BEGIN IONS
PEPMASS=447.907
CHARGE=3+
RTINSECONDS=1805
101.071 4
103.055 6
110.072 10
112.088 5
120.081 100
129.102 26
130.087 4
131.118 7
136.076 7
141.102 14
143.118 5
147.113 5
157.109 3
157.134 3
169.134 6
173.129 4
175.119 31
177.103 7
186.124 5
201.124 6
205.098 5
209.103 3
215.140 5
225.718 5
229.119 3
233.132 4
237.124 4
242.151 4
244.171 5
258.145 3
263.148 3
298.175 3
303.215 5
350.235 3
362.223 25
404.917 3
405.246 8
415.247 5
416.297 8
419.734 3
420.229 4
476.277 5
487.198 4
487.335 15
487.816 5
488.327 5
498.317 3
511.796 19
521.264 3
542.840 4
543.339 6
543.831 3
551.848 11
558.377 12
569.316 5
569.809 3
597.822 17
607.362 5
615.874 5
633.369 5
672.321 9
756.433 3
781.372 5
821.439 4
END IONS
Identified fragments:
- imm. F, 120.081
- y1, 175.119
- y6++, 362.223
- y9++, 511.796
- y11++, 597.822
- imm. H, 110.072
- a2, 177.103
- int. ID-CO, 201.124
- y8++, 476.277
- y10++, 569.316
- b2, 205.098
- imm. R-NH3, 112.088
- y7-NH3, 821.439
- int. AH, 209.103
- y4-NH3, 498.317
- int. ID, 229.119
- y7++, 419.734
- y1-H2O, 157.109
Top hit: FGDAIDAHALRR
How sure: 0.99
Mods: none
Molecular formula: C58H92N20O17
Explained intensity: 48%

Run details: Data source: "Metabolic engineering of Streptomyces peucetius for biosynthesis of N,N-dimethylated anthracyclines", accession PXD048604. organism=Streptomyces peucetius subsp. caesius. The peptides result from digestion with trypsin. Instrument and fragmentation method: Q Exactive HF, HCD.